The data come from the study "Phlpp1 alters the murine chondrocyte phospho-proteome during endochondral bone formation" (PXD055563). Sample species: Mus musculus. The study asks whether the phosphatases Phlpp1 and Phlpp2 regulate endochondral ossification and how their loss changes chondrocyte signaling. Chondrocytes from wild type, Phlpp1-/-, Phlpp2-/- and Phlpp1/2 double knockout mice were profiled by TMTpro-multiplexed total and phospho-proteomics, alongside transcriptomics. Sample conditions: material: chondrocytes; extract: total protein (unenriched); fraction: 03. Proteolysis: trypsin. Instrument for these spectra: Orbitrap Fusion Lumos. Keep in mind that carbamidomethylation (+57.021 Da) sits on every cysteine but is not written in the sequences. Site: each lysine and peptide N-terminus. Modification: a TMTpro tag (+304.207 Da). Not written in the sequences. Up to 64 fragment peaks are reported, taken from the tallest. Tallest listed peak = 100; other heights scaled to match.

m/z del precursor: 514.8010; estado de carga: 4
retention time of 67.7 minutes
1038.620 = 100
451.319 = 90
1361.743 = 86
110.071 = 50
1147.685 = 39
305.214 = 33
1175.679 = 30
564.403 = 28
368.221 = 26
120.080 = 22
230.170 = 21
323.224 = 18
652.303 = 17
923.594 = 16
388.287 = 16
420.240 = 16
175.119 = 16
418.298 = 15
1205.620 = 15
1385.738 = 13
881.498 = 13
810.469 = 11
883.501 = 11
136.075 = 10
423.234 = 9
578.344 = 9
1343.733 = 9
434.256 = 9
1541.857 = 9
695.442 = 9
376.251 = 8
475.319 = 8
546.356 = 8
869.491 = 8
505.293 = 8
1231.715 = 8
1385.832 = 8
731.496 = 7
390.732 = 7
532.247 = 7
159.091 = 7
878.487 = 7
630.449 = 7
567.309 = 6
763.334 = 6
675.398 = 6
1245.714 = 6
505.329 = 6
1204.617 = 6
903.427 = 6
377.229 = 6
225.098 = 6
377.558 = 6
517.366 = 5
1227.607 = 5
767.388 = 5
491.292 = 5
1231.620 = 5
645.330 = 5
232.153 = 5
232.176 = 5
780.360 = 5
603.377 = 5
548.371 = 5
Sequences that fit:
  WKDHADMLK - 0.99
Modifications: only the fixed ones
Chemical formula: C75[13C]21H153N17[15N]6O23S
Calculated monoisotopic mass: 2055.1757 Da
Precursor mass error: -0.4 ppm
Intensity explained: 54%
Backbone bonds with an ion: 8 of 8
Source protein: Vitamin K-dependent gamma-carboxylase (Ggcx, Q9QYC7)
Protein positions: 437-445
Protein's organism: Mus musculus
Observed mass: 2055.175 Da
Residues whose order the peaks leave open: none
Fragment matches: {"imm H": 110.071, "imm W": 159.091, "intact tag": 305.214, "y1": 451.319, "b1": 491.292, "y2": 564.403, "y3": 695.442, "y4": 810.469, "y5": 881.498, "b2": 923.594, "b3": 1038.620, "a4": 1147.685, "b4": 1175.679, "b6-H2O": 1343.733, "b6": 1361.743}